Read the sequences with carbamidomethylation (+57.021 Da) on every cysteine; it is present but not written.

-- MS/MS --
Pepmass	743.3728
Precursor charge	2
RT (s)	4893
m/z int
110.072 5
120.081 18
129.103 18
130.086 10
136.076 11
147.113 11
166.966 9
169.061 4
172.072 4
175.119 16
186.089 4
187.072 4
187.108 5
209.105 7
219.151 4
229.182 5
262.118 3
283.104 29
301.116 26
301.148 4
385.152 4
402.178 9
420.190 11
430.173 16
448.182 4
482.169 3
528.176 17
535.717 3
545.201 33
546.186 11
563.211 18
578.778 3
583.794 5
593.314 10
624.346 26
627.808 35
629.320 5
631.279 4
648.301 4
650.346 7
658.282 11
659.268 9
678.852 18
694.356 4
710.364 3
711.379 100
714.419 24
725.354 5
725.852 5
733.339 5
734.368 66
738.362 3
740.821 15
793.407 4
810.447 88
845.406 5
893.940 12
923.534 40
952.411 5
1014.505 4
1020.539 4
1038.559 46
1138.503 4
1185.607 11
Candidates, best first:
#1 EGNFDIVSGTRYK, very high, 99%
Mods: none; Elemental formula: C65H100N18O22; Calculated mass: 1484.7260 Da; Backbone bonds with an ion: 9 of 12; Protein: Dolichol-phosphate mannosyltransferase subunit 1 (Dpm1, O70152); Protein positions: 137-149; Protein's organism: Mus musculus; Order not shown by the fragments: G9-Y12
Annotation: 711.38 = y_6 | 810.45 = y_7 | 734.37 = precursor-H2O^2+ | 1038.56 = y_9 | 923.53 = y_8 | 545.20 = b_5-H2O | 283.10 = b_3-H2O | 624.35 = y_5 | 301.12 = b_3 | 129.10 = y_1-H2O | 120.08 = Imm-F | 563.21 = b_5 | 678.85 = y_12^2+ | 430.17 = b_4-H2O | 546.19 = b_5-NH3 | 420.19 = a_4 | 147.11 = y_1 | 658.28 = b_6-H2O | 136.08 = Imm-Y | 593.31 = y_10^2+ | 130.09 = y_1-NH3 | 659.27 = b_6-NH3 | 650.35 = y_11^2+ | 187.11 = int VS | 169.06 = b_2-H2O | 448.18 = b_4 | 187.07 = b_2 | 1020.54 = y_9-H2O | 172.07 = int GN | 694.36 = y_6-NH3 | 262.12 = int NF

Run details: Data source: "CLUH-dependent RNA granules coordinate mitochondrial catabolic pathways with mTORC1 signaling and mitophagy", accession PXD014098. Derived from Mus musculus. Recorded for this sample: material: primary hepatocytes; genotype: liver-specific Cluh knockout. Peptides were generated by digestion with trypsin. Mass spectrometer Q Exactive, fragmentation HCD.